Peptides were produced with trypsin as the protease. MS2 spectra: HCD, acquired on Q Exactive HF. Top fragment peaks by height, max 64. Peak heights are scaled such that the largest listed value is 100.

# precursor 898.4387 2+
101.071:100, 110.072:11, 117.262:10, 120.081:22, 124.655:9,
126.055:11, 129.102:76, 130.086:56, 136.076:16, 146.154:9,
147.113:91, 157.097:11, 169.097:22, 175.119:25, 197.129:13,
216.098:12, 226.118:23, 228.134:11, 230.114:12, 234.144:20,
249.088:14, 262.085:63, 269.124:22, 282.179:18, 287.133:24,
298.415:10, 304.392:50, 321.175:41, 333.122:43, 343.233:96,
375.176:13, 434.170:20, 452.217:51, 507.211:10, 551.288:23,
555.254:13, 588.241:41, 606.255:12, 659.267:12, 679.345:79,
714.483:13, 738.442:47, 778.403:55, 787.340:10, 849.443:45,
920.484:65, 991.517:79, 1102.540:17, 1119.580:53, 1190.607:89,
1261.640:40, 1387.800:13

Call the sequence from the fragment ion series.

The precursor at m/z 898.4387, charge 2+, has a neutral mass of 1794.863 Da.

The y-ion series, read from the C-terminus, with a start of 19.018 (water plus a proton):
y1 147.113: +128.095 = K
y2 234.144: +87.031 = S
y3 321.175: +87.031 = S
y4 452.217: +131.042 = M
y5 551.288: +99.071 = V
y ion 679.345: +128.057 = a gap that may be Q, or A + G (this step gives no order)
y ion 778.403: +99.058 = V
y ion 849.443: +71.040 = A
y ion 920.484: +71.041 = A
y ion 991.517: +71.033 = A
y ion 1119.580: +128.063 = Q
y ion 1190.607: +71.027 = A
y ion 1261.640: +71.033 = A
Last y ion to MH+: 534.23 = an open gap

The b ladder begins at 1.007 (a proton) and is read from the N-terminus:
b ion 287.133: +286.126 = an open gap
b ion 434.170: +147.037 = M(+15.99)
b ion 606.255: +172.085 = a gap that may be A + T (this step gives no order)

Given the precursor mass, the b ion at 434.170 and the y ion at 1261.640 break bonds that are 101.07 apart: T

Reading, N- to C-terminus: {286.126}M(+15.99)TAAQAAAV{128.057}VMSSK (unresolved stretches are given as masses).

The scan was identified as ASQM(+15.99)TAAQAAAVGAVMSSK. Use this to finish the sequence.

286.126 = ASQ (calculated 286.128)
128.057 = GA (calculated 128.059)
The peptide's calculated mass is 1794.860 Da.

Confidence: 99%
Assignments: 101.07 [Q immonium] | 129.10 [y1-H2O] | 130.09 [y1-NH3] | 147.11 [y1] | 157.10 [internal VG] | 216.10 [internal SQ] | 228.13 [internal AVG] | 234.14 [y2] | 249.09 [internal M(+15.99)T] | 269.12 [b3-H2O] | 287.13 [b3] | 321.18 [y3] | 434.17 [b4] | 452.22 [y4] | 551.29 [y5] | 588.24 [b6-H2O] | 606.26 [b6] | 679.35 [y7] | 778.40 [y8] | 787.34 [b8-H2O] | 849.44 [y9] | 920.48 [y10] | 991.52 [y11] | 1102.54 [y12-NH3] | 1119.58 [y12] | 1190.61 [y13] | 1261.64 [y14]